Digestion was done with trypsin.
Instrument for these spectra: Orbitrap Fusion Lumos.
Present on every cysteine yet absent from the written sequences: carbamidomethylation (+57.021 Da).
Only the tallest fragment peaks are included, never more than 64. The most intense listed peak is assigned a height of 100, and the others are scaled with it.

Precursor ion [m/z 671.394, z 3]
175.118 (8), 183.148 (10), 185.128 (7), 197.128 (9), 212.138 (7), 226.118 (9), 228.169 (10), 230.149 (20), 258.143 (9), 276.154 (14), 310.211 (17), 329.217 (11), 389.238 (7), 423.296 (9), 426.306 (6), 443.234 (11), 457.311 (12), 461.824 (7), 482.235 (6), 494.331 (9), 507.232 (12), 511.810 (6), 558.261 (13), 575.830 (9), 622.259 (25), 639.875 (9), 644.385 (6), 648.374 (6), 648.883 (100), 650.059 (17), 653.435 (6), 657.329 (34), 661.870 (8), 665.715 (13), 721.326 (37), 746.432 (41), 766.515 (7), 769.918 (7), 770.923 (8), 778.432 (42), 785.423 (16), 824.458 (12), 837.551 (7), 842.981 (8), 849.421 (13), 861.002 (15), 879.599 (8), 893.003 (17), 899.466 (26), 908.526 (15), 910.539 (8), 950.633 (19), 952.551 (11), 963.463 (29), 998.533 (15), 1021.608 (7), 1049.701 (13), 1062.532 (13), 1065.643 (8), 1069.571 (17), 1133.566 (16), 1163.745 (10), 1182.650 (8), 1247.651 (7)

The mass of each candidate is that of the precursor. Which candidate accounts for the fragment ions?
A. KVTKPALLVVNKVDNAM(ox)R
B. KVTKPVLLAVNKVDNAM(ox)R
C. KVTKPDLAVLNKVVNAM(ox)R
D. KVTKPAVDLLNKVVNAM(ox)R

B = KVTKPVLLAVNKVDNAM(ox)R. Matched ions (b and y): 16 for A, 20 for B, 7 for C and 7 for D.

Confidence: 0.99
Fragment annotation: 175.118 y1+ | 228.169 b2+ | 310.211 PVL internal | 329.217 b3+ | 423.296 PVLL internal | 443.234 y4-CH4SO+ | 457.311 b4+ | 482.235 y8++ | 494.331 PVLLA internal | 507.232 y4+ | 558.261 y5-CH4SO+ | 622.259 y5+ | 650.059 precursor-CH4SO+++ | 653.435 b6+ | 657.329 y6-CH4SO+ | 665.715 precursor-NH3+++ | 721.326 y6+ | 746.432 y14-CH4SO++ | 766.515 b7+ | 769.918 y14-NH3++ | 778.432 y14++ | 785.423 y7-CH4SO+ | 849.421 y7+ | 861.002 y16-CH4SO++ | 879.599 b8+ | 893.003 y16++ | 899.466 y8-CH4SO+ | 950.633 b9+ | 963.463 y8+ | 998.533 y9-CH4SO+ | 1049.701 b10+ | 1062.532 y9+ | 1069.571 y10-CH4SO+ | 1133.566 y10+ | 1163.745 b11+ | 1182.650 y11-CH4SO+